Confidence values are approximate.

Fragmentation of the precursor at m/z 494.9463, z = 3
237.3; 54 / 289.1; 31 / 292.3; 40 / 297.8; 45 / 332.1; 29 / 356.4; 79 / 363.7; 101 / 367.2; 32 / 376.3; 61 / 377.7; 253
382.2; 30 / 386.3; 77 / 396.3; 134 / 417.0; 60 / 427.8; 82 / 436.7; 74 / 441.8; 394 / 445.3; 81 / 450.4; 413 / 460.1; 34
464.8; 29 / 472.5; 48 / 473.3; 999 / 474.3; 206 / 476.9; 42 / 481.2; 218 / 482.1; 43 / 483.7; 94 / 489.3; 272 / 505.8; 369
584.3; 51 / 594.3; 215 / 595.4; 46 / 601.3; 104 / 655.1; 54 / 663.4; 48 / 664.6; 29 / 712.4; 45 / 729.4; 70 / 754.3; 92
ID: (+229.16)-GGHLC(+57.02)QQPK(+229.16) (99%)
PTMs: a TMT 6/10/11-plex tag on the N-terminus, carbamidomethylation on C5 and a TMT 6/10/11-plex tag on K9
Molecular formula: C58[13C]8H109N17[15N]2O17S
Share of listed intensity explained: 69%
Backbone bonds with an ion: 6 of 8
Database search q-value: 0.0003
Protein match: Mucin-5B (MUC5B, Q9HC84)
Protein's organism: Homo sapiens
Precursor neutral mass: 1481.817 Da
Labelled peaks: y_1 = 376.3, y_2 = 473.3, y_3 = 601.3, y_4 = 729.4, y_5++ = 445.3, b_3 = 481.2, b_4 = 594.3, b_4++ = 297.8, b_5 = 754.3, b_5++ = 377.7, b_6++ = 441.8, b_7++ = 505.8, y_3-NH3 = 584.3, y_4-NH3 = 712.4, precursor-H2O+++ = 489.3, y_2 M+1 = 474.3, b_3 M+1 = 482.1, b_4 M+1 = 595.4

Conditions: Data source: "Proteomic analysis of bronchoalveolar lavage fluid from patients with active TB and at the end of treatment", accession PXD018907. Origin (species): Homo sapiens. Sample conditions: material: bronchoalveolar lavage fluid supernatant; mixed groups: active TB pretreatment and end of treatment in one TMT set; extract: albumin and IgG depleted, C18 StageTip fractionated peptides; fraction: fraction 5. Digested with trypsin. Fragmentation: CID; instrument: Orbitrap Fusion Lumos. Expect fragment mass errors of up to 0.5 m/z.